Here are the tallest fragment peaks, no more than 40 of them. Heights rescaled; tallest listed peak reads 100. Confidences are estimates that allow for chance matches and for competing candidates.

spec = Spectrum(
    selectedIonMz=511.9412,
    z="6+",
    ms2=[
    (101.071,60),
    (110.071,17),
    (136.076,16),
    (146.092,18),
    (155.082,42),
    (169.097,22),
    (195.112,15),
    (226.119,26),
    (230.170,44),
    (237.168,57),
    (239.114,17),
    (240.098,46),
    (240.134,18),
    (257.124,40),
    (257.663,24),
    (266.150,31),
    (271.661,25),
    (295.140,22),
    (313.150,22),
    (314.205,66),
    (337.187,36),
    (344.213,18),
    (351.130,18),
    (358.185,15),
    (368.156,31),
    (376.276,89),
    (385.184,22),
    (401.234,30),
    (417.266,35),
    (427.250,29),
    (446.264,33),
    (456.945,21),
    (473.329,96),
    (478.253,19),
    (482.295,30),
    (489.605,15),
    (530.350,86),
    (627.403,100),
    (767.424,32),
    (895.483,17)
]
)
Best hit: [TMT6plex]-GGTPPQQQQQQQQQPGASPPAAPGPK[TMT6plex], probability 0.90
Monoisotopic mass: 3065.6048 Da
Matched intensity: 74%
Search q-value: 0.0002
Source protein: Glutaminase kidney isoform, mitochondrial (Gls, P13264)
Position in protein: 86-111
Taxon: Rattus norvegicus
Neutral mass: 3065.604 Da
Stretches of unproven order: G1-G2, T3-Q6, Q8-S18, P19-A22
What each peak is: 101.071: imm(Q); 155.082: int(PG); 169.097: int(PA); 195.112: int(PP); 226.119: int(PQ); 230.170: cleaved tag; 237.168: y2++; 240.134: int(PAA); 257.124: int(QQ); 266.150: int(PPA); 313.150: int(PGAS); 314.205: y4++; 337.187: int(PPAA); 344.213: b2; 376.276: y1; 385.184: int(QQQ); 417.266: a3; 427.250: b3-H2O; 473.329: y2; 482.295: y8++; 530.350: y3; 627.403: y4; 767.424: b6; 895.483: b7

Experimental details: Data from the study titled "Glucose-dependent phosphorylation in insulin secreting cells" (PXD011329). The biological source of the sample is Rattus norvegicus. The study asks how glucose stimulation changes protein phosphorylation and kinase activity over time in insulin-secreting rat beta-cells. INS-1E cells were exposed to high glucose (16.7 mM) or kept at low glucose (2.5 mM) for 5, 30 and 60 min. Samples were TMT10plex-multiplexed, so each run holds several conditions, and both phospho-enriched and non-enriched fractions were analysed. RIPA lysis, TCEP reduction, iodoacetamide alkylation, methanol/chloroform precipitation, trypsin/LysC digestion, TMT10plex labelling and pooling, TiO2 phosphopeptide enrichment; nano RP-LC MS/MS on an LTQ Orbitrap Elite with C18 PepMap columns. Sample conditions: strain: INS-1E; material: cell lysate; medium: Krebs-Ringer bicarbonate HEPES buffer; extract: TiO2 phosphopeptide-enriched; multiplexed conditions: high glucose 16.7 mM and low glucose 2.5 mM at 5, 30 and 60 min. Peptides were produced with trypsin as the protease. The data come from LTQ Orbitrap Elite.